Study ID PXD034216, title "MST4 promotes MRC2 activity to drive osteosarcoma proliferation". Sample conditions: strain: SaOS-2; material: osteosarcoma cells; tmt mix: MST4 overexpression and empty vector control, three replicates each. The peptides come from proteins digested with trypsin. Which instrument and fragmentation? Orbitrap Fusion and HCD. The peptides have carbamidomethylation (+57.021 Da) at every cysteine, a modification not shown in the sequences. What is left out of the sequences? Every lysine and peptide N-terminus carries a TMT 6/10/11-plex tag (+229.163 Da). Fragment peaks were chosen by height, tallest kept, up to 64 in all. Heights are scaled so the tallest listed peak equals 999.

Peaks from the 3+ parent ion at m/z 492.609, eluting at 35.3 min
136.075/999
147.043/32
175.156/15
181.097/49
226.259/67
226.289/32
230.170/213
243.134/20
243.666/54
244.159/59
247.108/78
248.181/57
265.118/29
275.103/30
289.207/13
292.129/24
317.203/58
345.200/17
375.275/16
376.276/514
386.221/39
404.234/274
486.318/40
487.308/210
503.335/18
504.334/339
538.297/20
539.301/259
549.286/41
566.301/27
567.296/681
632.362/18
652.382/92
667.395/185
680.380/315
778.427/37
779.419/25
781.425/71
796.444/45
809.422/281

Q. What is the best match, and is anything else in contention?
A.
1. SSYLEYQK	confident

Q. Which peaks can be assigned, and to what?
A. 136.075: immonium Y, 230.170: tag ion, 243.134: int. LE, 244.159: y2-NH3^2, 289.207: a1, 292.129: int. YQ, 317.203: b1, 376.276: y1, 386.221: b2-H2O, 404.234: b2, 487.308: y2-NH3, 504.334: y2, 539.301: a3, 549.286: b3-H2O, 567.296: b3, 652.382: a4, 667.395: y3, 680.380: b4, 778.427: y4-H2O, 779.419: y4-NH3, 781.425: a5, 796.444: y4, 809.422: b5

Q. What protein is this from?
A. Structural maintenance of chromosomes protein 2 (SMC2, O95347), residues 215 to 222.